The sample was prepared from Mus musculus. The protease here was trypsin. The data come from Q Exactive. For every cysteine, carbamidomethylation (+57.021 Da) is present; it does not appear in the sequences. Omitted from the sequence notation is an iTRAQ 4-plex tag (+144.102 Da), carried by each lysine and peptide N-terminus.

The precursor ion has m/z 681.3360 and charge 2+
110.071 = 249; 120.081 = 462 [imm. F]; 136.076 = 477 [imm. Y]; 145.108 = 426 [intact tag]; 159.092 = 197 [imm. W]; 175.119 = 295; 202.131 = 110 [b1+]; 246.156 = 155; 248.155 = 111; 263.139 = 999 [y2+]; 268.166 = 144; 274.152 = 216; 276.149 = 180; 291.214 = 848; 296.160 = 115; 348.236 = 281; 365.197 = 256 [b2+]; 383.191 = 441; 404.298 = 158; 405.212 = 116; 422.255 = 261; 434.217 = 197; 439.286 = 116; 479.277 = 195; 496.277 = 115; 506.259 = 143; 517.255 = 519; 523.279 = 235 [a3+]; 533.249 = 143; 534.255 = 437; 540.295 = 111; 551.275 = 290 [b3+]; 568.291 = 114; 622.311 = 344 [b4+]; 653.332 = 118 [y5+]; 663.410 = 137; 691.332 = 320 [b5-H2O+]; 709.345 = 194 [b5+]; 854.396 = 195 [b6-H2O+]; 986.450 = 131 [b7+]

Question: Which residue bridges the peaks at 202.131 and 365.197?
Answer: Taking the difference yields 163.066, in agreement with tyrosine (Y), residue mass 163.063.

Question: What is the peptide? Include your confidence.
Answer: GYWASYNIPF [99%]